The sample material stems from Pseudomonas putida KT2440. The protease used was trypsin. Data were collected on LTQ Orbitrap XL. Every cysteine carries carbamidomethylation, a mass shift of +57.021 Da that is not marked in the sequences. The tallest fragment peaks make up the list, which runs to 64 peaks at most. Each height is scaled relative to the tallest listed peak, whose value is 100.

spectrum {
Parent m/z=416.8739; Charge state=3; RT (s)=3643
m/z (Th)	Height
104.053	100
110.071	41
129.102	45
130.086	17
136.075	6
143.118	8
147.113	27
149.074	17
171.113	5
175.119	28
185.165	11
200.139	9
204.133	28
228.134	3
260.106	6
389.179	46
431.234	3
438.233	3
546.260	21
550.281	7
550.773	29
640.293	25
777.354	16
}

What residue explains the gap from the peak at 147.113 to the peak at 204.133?
The separation is 57.020, consistent with glycine (G) at residue mass 57.021.

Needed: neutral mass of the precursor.
With 1.00728 as the proton mass, (m/z − 1.00728) × 3 = 1247.600 Da.

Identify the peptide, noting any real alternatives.
1. MQVIHSDYAGK: 99%

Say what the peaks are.
y1 147.113, y2 204.133, y4 438.233, y6 640.293, y7 777.354, y7^2+ 389.179, b2 260.106, y1-H2O 129.102, y1-NH3 130.086, y10-H2O^2+ 550.281, y10-NH3^2+ 550.773, int(QV-CO) 200.139, int(QV) 228.134, M immonium 104.053, H immonium 110.071, Y immonium 136.075

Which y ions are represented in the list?
y1, y2, y4, y6 and y7.

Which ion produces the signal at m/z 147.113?
You are looking at y1 at m/z 147.113, which corresponds to the last residue (K), charge 1+.